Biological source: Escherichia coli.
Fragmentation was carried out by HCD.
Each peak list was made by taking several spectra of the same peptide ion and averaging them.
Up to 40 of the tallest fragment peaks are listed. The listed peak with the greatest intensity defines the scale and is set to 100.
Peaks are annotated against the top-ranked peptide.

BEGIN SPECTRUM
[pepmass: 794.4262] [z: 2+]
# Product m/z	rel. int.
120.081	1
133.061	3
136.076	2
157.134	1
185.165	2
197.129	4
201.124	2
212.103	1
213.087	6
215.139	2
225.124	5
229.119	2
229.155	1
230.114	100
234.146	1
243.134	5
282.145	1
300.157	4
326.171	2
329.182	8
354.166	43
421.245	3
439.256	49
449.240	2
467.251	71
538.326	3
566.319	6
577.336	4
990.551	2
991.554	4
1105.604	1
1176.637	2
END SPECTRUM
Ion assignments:
mz,ion
234.15,y2 +SK
577.34,y5 +PFV
229.12,b2 +EV
300.16,b3 +A
282.15,b3-H2O
201.12,a2
120.08,F immonium
ID: EVAIAN(deam)PMALPFVSK
Confidence in the match: probable, 90%
Mods: deamidation on N6; Elemental formula: C73H118N16O21S; Calculated monoisotopic mass: 1586.8378 Da; Matched intensity: 4%; Protein: Quinoprotein glucose dehydrogenase (gcd, P15877); Residues: 602-616; Species: Escherichia coli